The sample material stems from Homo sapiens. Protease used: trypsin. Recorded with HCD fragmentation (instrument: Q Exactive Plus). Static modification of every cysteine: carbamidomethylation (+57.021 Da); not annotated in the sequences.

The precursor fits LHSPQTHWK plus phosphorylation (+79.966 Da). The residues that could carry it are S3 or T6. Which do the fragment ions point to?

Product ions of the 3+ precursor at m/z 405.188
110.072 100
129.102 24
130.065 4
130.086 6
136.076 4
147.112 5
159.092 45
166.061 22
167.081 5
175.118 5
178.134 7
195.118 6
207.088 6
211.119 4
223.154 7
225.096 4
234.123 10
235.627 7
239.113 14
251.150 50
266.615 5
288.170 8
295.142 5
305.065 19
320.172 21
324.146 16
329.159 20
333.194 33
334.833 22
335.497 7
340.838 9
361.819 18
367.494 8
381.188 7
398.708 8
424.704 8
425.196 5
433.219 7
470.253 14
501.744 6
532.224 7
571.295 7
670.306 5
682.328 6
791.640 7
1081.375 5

Modified at S3: LHS[+79.9663]PQTHWK. A modification at S3 accounts for y6²⁺ at 398.708 and y4 at 571.295, whereas one at T6 does not.

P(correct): 0.99
Labelled peaks: 110.07 = imm H, 129.10 = y1-H2O, 130.09 = y1-NH3, 147.11 = y1, 159.09 = imm W, 211.12 = internal-TH-CO, 223.15 = a2, 235.63 = y3²⁺, 239.11 = internal-TH, 251.15 = b2, 305.07 = internal-HS[+79.9663], 320.17 = b3-H3PO4, 324.15 = internal-HW, 333.19 = y2, 367.49 = y8³⁺, 398.71 = y6²⁺, 433.22 = y7-H3PO4²⁺, 470.25 = y3, 501.74 = y8-H3PO4²⁺, 571.30 = y4, 682.33 = y5-NH3